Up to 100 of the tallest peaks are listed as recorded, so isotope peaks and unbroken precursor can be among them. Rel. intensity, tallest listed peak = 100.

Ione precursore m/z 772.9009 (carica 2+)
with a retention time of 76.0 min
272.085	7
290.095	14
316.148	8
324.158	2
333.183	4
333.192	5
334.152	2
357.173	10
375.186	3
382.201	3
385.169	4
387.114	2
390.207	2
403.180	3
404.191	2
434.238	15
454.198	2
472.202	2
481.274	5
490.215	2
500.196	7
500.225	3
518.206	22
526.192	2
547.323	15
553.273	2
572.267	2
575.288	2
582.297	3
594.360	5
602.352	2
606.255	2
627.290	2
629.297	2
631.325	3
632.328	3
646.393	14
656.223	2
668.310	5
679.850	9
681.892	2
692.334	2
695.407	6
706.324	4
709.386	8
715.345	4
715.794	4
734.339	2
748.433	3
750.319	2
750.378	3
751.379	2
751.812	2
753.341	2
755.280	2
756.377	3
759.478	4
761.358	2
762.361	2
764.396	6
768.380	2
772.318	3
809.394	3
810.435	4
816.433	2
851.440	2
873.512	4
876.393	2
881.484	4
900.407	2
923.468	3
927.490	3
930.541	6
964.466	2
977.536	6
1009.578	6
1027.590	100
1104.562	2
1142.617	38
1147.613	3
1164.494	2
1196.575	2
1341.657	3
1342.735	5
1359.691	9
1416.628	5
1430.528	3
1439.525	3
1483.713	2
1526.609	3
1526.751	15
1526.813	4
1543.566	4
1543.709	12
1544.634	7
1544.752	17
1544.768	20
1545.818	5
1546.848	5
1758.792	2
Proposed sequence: SDSIDPGNLVITWK (confidence 99%)
Mods: none
Chemical formula: C69H109N17O23
Calculated mass: 1543.7882 Da
Error: -0.6 ppm
Bond coverage: 11 of 13
Measured neutral mass: 1543.787 Da
Order not fixed by the main ion series: S1-D2, W13-K14
Fragment assignments:
| m/z | ion |
|---|---|
| 1027.590 | y9 |
| 1142.617 | y10 |
| 518.206 | b5 |
| 547.323 | y4 |
| 434.238 | y3 |
| 646.393 | y5 |
| 290.095 | b3 |
| 316.148 | int(DSI) |
| 500.196 | b5-H2O |
| 272.085 | b3-H2O |
| 1009.578 | y9-H2O |
| 764.396 | precursor-NH3(2+) |
| 930.541 | y8 |
| 1342.735 | y12 |
| 481.274 | int(PGNLV) |
| 594.360 | int(PGNLVI) |
| 333.192 | y2 |
| 385.169 | b4-H2O |
| 759.478 | y6 |
| 873.512 | y7 |
| 403.180 | b4 |
| 375.186 | a4 |
| 490.215 | a5 |

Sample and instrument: Enzyme: trypsin. Mass spectrometer used: timsTOF Pro.